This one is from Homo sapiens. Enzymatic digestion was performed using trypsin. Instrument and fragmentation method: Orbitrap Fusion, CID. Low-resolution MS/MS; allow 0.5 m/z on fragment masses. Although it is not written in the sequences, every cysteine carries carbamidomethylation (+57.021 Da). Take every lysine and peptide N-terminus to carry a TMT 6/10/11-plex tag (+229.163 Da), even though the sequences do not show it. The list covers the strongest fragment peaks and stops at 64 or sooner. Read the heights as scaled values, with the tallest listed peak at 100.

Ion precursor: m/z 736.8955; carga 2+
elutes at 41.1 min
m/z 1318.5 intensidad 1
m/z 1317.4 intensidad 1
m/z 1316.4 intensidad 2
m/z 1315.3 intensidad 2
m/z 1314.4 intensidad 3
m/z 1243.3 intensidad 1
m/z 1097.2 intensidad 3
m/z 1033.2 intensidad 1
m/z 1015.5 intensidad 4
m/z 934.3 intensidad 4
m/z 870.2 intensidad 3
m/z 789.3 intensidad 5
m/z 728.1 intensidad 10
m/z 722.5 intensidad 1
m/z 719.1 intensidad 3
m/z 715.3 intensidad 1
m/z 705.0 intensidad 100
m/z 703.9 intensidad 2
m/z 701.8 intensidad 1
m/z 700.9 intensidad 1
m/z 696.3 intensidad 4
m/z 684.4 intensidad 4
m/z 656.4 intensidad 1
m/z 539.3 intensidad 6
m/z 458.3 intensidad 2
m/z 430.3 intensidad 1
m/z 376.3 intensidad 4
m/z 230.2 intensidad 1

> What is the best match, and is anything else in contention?
* SLQM[+15.9949]NDYK | 98%

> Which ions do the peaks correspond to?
[(705.0, "b4"), (539.3, "y2"), (376.3, "y1"), (934.3, "b6"), (1097.2, "b7")]

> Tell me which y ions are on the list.
y1 and y2.

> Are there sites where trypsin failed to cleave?
No missed sites.

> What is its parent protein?
Mediator of RNA polymerase II transcription subunit 23 (MED23, Q9ULK4), residues 466 to 473.